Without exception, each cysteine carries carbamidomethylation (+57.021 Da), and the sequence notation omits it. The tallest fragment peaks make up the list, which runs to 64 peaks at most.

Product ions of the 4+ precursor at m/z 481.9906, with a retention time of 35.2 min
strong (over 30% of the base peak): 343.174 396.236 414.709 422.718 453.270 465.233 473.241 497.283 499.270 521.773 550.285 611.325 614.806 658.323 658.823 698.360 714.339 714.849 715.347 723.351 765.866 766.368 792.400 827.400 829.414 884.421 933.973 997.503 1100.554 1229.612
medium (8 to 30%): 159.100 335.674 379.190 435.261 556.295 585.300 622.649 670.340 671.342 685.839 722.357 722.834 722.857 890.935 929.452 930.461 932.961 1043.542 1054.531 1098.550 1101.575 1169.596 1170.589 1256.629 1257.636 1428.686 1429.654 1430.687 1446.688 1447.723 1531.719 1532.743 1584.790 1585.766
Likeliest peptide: QLHTNSEGITASNGRDPK
Assignment confidence: 99%
Elemental formula: C78H129N27O30
Precursor error: -3.4 ppm
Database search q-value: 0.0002
From protein: Peroxisomal ATPase PEX1 (Pex1, Q5BL07)
Position in protein: 217-234
Species: Mus musculus
Labelled peaks:
  335.674 z6²⁺
  343.174 z3
  379.190 z7²⁺
  396.236 c3
  414.709 z8²⁺
  465.233 z9²⁺
  497.283 c4
  499.270 z4
  521.773 z10²⁺
  550.285 z11²⁺
  556.295 z5
  585.300 c11²⁺
  611.325 c5
  614.806 z12²⁺
  658.323 z13²⁺
  658.823 z13²⁺+i
  670.340 z6
  671.342 z6+H
  685.839 c13²⁺
  698.360 c6
  714.339 c14²⁺
  715.347 z14²⁺
  765.866 z15²⁺
  766.368 z15²⁺+i
  792.400 c15²⁺
  827.400 c7
  829.414 z8+H
  884.421 c8
  890.935 z17²⁺
  929.452 z9
  930.461 z9+H
  997.503 c9
  1043.542 z10+H
  1098.550 c10
  1169.596 c11
  1229.612 z12+H
  1256.629 c12
  1257.636 c12+i
  1430.687 z14+H

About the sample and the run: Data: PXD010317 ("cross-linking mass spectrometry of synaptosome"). In terms of species, the sample is from Mus musculus. Experimental condition: run type: fraction series; strain: C57BL/6; material: hippocampus; extract: synaptosome fraction; treatment: DSSO cross-linking; fraction: SCX fraction 19. Enzymatic digestion was performed using trypsin. Fragmentation: ETD; instrument: LTQ Orbitrap Elite.